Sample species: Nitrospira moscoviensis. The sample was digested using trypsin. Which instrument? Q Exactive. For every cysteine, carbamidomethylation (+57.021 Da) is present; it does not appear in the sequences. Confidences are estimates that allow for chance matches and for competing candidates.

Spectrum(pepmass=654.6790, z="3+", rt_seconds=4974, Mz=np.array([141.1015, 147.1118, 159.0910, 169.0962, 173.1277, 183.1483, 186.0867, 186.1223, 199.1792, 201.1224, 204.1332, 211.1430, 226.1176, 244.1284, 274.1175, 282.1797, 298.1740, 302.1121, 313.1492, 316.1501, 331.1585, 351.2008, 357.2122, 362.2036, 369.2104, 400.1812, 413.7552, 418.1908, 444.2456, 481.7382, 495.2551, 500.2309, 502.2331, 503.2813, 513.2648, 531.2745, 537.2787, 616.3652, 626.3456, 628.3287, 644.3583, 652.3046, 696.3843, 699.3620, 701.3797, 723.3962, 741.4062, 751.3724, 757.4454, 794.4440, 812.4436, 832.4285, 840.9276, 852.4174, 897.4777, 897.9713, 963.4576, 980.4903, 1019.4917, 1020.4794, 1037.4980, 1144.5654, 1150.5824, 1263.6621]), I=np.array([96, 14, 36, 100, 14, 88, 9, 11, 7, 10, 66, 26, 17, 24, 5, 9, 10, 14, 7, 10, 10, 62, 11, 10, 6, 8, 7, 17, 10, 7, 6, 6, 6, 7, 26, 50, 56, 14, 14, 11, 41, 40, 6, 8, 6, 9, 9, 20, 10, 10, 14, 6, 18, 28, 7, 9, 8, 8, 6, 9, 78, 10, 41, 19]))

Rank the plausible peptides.
APISSDKLIGQTVDWFGK
Match confidence: 99%
Alternatives: none

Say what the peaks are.
- 141.10: a2
- 147.11: y1
- 159.09: W immonium
- 169.10: b2
- 173.13: int. IS-CO
- 183.15: int. PI-CO
- 186.09: int. GQ
- 186.12: y2-H2O
- 201.12: int. IS
- 204.13: y2
- 211.14: int. PI
- 244.13: int. DK
- 274.12: int. DW-CO
- 282.18: b3
- 298.17: int. PIS
- 302.11: int. DW
- 313.15: int. SDK-H2O
- 316.15: int. TVD
- 331.16: int. SDK
- 351.20: y3
- 357.21: int. DKL
- 369.21: b4
- 418.19: int. SSDK
- 444.25: int. SDKL
- 481.74: y8-H2O++
- 500.23: int. PISSD
- 537.28: y4
- 628.33: int. PISSDK
- 652.30: y5
- 696.38: y12++
- 699.36: b7
- 751.37: y6
- 812.44: b8
- 840.93: y15++
- 852.42: y7
- 897.48: y16++
- 897.97: y16++ isotope
- 963.46: y8-NH3
- 1019.49: y9-H2O
- 1020.48: y9-NH3
- 1037.50: y9
- 1150.58: y10
- 1263.66: y11

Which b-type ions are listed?
b2, b3, b4, b7 and b8.

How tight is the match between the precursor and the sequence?
The expected m/z is 654.6826, making the error -5.4 ppm.

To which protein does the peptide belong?
Plastocyanin-like domain-containing protein (NITMOv2_3660, A0A0K2GHG0), residues 561 to 578.